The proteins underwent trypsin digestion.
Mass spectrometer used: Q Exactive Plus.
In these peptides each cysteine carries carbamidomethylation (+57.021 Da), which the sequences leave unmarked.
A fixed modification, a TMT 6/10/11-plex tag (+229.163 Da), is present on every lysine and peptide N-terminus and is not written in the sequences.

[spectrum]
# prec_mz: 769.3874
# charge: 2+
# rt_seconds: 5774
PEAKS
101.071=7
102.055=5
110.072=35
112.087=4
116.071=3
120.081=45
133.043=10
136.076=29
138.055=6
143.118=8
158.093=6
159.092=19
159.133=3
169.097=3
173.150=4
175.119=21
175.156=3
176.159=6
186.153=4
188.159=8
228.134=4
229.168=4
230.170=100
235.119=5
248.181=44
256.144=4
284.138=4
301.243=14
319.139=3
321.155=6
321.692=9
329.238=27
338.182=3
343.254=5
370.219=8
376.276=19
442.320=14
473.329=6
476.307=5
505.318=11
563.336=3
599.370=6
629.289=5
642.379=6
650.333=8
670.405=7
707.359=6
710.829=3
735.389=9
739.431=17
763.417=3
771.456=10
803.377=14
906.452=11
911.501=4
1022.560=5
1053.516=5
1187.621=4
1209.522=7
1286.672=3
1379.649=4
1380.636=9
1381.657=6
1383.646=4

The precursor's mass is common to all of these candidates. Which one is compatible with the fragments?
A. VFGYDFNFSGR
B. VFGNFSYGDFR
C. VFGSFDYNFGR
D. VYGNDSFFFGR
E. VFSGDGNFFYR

VFSGDGNFFYR, candidate E. In terms of matched b and y ions, the counts are 4 for A, 4 for B, 4 for C, 3 for D and 10 for E.

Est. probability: 0.99
Peak identities: 112.087 immonium R-NH3, 120.081 immonium F, 136.076 immonium Y, 158.093 y1-NH3, 175.119 y1, 230.170 tag ion, 301.243 a1, 319.139 GNF internal, 321.155 y2-NH3, 329.238 b1, 338.182 y2, 476.307 b2, 563.336 b3, 735.389 b5, 803.377 y6, 906.452 b7, 1053.516 b8, 1209.522 y10
Probable co-eluting peptide: LGAQATWTEVPWPHEK, charge 3, m/z 770.09; its peaks: 376.276 y1, 505.318 y2, 599.370 b4, 642.379 y3, 670.405 b5, 739.431 y4, 771.456 b6, 1022.560 y6, 1187.621 b9